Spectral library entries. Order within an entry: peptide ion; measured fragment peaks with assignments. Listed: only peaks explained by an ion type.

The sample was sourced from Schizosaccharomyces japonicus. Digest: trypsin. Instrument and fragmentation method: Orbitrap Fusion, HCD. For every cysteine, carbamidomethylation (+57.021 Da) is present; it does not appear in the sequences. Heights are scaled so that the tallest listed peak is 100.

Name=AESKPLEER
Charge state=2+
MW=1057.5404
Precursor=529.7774
[173.091,7] = a2
[198.125,3] = internal SK-H2O
[201.085,6] = b2
[216.134,16] = internal SK
[304.161,9] = y2
[322.175,5] = y5++
[386.221,4] = y6++
[429.738,10] = y7++
[520.771,5] = prec-H2O++
[643.341,100] = y5
[755.388,4] = b7
[771.443,7] = y6
[858.467,19] = y7
Est. probability: 95%

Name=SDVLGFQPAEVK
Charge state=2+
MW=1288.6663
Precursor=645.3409
[120.080,4] = imm(F)
[147.112,4] = y1
[203.066,4] = b2
[246.182,6] = y2
[302.134,35] = b3
[397.205,3] = b4-H2O
[415.214,3] = b4
[454.229,5] = b5-H2O
[472.238,4] = b5
[543.313,40] = y5
[653.363,4] = y6-H2O
[654.346,11] = y6-NH3
[671.382,5] = y6
[729.350,8] = b7-H2O
[818.440,19] = y7
[875.461,100] = y8
[988.542,37] = y9
[1087.599,4] = y10
Est. probability: 99%

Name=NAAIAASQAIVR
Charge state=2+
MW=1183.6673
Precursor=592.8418
[157.133,2] = internal AI-CO
[158.092,5] = a2
[175.118,2] = y1
[185.128,3] = internal AI
[186.087,21] = b2
[229.129,4] = a3
[239.113,2] = b3-H2O
[240.097,3] = b3-NH3
[256.165,2] = internal AAI
[257.124,30] = b3
[274.186,3] = y2
[342.214,1] = a4
[353.185,1] = b4-NH3
[370.208,7] = b4
[387.269,3] = y3
[412.257,1] = internal QAIV
[424.219,2] = b5-NH3
[441.247,2] = b5
[458.306,2] = y4
[495.256,1] = b6-NH3
[512.281,1] = b6
[586.366,5] = y5
[673.398,20] = y6
[744.435,38] = y7
[797.459,1] = y8-H2O
[798.447,2] = y8-NH3
[815.471,100] = y8
[911.532,1] = y9-NH3
[928.554,49] = y9
[999.592,22] = y10
Est. probability: 99%

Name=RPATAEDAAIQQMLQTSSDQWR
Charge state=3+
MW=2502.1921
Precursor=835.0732
[242.149,7] = internal IQ
[257.123,12] = internal QQ
[361.199,8] = y2
[406.699,9] = b8++
[442.217,20] = b9++
[489.257,18] = y3
[495.229,6] = y8-H2O++
[498.758,11] = b10++
[551.766,5] = y9-H2O++
[562.787,16] = b11++
[604.283,11] = y4
[618.304,6] = b12-NH3++
[626.818,46] = b12++
[691.315,27] = y5
[692.332,39] = b13++
[741.354,13] = b7
[748.879,9] = b14++
[778.347,53] = y6
[812.387,20] = b8
[855.436,10] = a9
[879.395,80] = y7
[883.426,100] = b9
[968.514,9] = a10
[989.443,12] = y8-H2O
[990.430,20] = y8-NH3
[996.502,77] = b10
[1007.452,65] = y8
[1102.524,7] = y9-H2O
[1103.518,43] = y9-NH3
[1120.536,49] = y9
[1124.565,26] = b11
[1251.577,18] = y10
[1379.639,8] = y11
Est. probability: 99%